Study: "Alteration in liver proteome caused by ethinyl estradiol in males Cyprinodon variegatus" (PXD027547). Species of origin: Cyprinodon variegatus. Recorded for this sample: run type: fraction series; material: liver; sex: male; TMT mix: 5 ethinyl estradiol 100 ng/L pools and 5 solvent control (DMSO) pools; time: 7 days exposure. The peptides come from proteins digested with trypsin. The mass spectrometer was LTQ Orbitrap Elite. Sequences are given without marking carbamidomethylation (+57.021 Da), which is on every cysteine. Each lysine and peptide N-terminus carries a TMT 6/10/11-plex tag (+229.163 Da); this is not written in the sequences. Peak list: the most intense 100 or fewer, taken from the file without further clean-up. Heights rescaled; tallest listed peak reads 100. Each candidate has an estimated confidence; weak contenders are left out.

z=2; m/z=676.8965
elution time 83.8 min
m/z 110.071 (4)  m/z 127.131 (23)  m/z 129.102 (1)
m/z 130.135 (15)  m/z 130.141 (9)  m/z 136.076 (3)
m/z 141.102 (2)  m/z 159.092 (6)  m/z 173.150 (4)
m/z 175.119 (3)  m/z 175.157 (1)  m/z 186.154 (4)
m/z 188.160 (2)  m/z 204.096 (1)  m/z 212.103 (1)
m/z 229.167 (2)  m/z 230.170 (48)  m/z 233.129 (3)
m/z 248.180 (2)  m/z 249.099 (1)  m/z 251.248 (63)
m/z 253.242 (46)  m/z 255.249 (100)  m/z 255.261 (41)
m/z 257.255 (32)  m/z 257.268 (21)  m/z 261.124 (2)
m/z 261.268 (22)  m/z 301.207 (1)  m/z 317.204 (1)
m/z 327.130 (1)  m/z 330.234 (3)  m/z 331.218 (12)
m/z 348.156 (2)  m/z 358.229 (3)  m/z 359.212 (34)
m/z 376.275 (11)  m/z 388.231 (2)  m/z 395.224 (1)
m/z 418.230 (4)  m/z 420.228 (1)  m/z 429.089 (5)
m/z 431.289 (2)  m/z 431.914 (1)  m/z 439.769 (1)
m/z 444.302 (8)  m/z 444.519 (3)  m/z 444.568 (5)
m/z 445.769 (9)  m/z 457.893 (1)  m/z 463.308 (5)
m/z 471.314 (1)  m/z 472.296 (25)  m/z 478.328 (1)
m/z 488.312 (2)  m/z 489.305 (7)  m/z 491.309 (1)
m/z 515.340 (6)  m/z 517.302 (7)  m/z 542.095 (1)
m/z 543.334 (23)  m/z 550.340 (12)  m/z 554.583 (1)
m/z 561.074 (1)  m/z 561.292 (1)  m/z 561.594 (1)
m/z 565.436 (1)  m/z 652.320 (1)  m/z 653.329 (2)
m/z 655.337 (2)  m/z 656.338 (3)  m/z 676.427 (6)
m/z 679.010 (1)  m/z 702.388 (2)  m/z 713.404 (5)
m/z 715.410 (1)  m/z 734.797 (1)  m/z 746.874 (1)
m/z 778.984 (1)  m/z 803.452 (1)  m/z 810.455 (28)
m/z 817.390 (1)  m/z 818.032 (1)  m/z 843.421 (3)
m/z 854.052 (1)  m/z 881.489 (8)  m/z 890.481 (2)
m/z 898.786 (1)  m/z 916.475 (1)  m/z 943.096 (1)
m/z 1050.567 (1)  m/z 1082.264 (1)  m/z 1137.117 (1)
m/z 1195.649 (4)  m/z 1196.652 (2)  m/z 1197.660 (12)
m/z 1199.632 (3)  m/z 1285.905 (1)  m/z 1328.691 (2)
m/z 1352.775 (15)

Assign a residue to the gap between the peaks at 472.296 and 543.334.
Taking the difference yields 71.038, in agreement with alanine (A), residue mass 71.037.

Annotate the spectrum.
127.13 (tag reporter); 130.14 (tag reporter); 130.14 (tag reporter); 136.08 (Imm-Y); 230.17 (cleaved tag); 331.22 (a1); 348.16 (internal-PYS); 359.21 (b1); 376.28 (y1); 444.30 (a2); 463.31 (y2); 472.30 (b2); 515.34 (a3); 543.33 (b3); 550.34 (y3); 713.40 (y4); 803.45 (b5); 810.46 (y5); 881.49 (y6); 890.48 (b6); 1352.78 (prec)

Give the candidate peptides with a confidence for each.
ELAPYSSK
Probability: 0.99

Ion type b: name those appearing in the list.
b1, b2, b3, b5 and b6.

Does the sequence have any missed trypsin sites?
No site was missed.